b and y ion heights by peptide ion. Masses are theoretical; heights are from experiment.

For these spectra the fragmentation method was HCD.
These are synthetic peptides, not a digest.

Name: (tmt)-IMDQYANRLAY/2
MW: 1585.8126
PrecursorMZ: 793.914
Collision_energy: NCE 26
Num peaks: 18
182.081 5 y1
253.118 3 y2
343.254 29 b1
474.295 7 b2
589.322 100 b3
611.316 34 b8^2+
636.346 3 y5
667.858 16 b9^2+
703.377 61 b10^2+
707.383 7 y6
717.380 14 b4
870.447 9 y7
880.444 16 b5
951.481 15 b6
998.505 89 y8
1065.524 5 b7
1113.532 15 y9
1244.573 39 y10

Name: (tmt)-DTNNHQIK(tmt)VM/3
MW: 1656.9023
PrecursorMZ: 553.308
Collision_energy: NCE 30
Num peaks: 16
150.058 11 y1
249.127 3 y2
345.197 16 b1
406.198 45 b5^2+
424.267 2 y5^2+
446.245 4 b2
470.228 100 b6^2+
492.797 13 y6^2+
526.770 19 b7^2+
560.288 15 b3
606.385 51 y3
657.364 3 y9^2+
674.331 64 b4
719.469 53 y4
811.390 20 b5
847.527 32 y5

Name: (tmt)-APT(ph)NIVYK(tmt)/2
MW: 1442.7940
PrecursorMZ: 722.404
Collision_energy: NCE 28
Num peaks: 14
301.207 100 b1
376.276 23 y1
398.260 3 b2
539.339 33 y2
572.304 4 y7^2+
579.274 11 b3
638.407 30 y3
693.317 4 b4
751.492 9 y4
806.401 9 b5
865.534 40 y5
905.469 5 b6
1068.533 3 b7
1143.601 10 y7